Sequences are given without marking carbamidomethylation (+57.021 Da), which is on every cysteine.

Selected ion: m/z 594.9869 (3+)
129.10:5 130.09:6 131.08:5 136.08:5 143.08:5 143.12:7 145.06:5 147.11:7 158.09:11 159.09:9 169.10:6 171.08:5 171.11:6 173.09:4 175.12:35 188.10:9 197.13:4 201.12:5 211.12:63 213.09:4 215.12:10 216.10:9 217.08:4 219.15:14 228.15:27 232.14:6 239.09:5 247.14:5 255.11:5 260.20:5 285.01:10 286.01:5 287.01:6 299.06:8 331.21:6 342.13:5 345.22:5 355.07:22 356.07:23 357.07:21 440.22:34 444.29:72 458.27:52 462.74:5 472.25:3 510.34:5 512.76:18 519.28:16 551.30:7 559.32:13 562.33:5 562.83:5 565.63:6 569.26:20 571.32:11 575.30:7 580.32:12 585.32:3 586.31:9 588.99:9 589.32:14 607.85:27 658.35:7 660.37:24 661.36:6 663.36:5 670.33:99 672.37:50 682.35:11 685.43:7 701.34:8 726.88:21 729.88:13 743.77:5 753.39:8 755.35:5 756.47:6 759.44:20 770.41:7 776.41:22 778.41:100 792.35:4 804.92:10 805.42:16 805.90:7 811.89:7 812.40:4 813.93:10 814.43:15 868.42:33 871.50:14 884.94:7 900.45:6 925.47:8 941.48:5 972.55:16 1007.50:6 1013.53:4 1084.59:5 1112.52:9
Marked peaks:
- 778.41: y14^2
- 670.33: b12^2
- 444.29: y4
- 211.12: b2-17
- 458.27: y8^2
- 672.37: y12^2
- 175.12: y1
- 440.22: b4
- 868.42: b8
- 607.85: y11^2
- 228.15: b2
- 660.37: y6
- 776.41: b14^2
- 726.88: b13^2
- 759.44: y7
- 569.26: b5
- 512.76: b9^2
- 519.28: y14^3
- 589.32: precursor-17^3
- 559.32: y5
- 729.88: y13^2
- 158.09: y1-17
- 682.35: b6
- 804.92: b15^2
- 215.12: y2-17
- 588.99: precursor-18^3
- 753.39: b7
- 551.30: y10^2
- 1007.50: b9-17
- 331.21: y3
- 232.14: y2
- 663.36: y12-18^2
- 342.13: internal-PDE
- 1084.59: y10-17
- 201.12: internal-VT
- 1013.53: y9-17
- 217.08: internal-TD
- 213.09: internal-PD
Proposed peptide: ARPDELADRVTDIVGR, probability 0.99
Mods: none; Formula: C74H127N25O26; Backbone bonds with an ion: 14 of 15; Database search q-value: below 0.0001; From protein: Alanine--tRNA ligase (alaS, Q0RF65); Residues: 725-740; Order not fixed by the main ion series: A1-R2

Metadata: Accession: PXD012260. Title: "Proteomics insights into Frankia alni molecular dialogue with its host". Material from Frankia alni ACN14a was analysed. The sample: strain: ACN14a. Protease for the digest: trypsin. Instrument used: Q Exactive.